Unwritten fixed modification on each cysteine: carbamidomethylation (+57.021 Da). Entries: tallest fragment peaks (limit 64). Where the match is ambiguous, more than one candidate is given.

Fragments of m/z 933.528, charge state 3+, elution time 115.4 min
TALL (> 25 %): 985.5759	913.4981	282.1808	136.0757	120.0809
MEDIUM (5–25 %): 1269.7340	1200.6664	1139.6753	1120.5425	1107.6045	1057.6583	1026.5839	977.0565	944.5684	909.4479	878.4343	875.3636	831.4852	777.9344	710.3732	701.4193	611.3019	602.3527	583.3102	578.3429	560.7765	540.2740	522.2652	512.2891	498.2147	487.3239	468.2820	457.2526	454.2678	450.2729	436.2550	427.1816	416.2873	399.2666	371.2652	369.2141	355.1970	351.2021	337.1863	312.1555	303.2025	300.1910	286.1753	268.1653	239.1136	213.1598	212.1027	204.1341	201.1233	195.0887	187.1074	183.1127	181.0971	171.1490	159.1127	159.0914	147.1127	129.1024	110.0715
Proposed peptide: ISVVSVEDPPVRQPGVILPDVDALVGK, very strong
PTMs: none
Monoisotopic mass: 2797.5589 Da
Bonds covered: 15 of 26
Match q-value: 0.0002
Taxon: Tenebrio molitor
Neutral mass: 2797.562 Da
Order not fixed by the main ion series: I1-S2, S5-V6, E7-D8, P9-V16, P19-D20
Assigned peaks: 985.5759 y19(2+), 282.1808 b3-H2O, 913.4981 y9, 300.1910 b3, 204.1341 y2, 201.1233 b2, 303.2025 y3, 187.1074 y2-NH3, 487.3239 y5, 611.3019 internal PDVDAL, 129.1024 y1-H2O, 1200.6664 y23(2+), 427.1816 internal PDVD, 1026.5839 y10, 701.4193 y7, 286.1753 y3-NH3, 468.2820 b5-H2O, 183.1127 b2-H2O, 977.0565 y19-NH3(2+), 147.1127 y1, 416.2873 y4, 578.3429 internal PPVRQ, 1139.6753 y11, 312.1555 internal PDV, 213.1598 internal VI, 1107.6045 y21(2+), 457.2526 y9(2+), 602.3527 y6

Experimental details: The biological material was derived from Tenebrio molitor. The sample: material: ovary; time: 1 days post-eclosion. Protease used: trypsin. MS2 spectra: HCD, acquired on Q Exactive HF.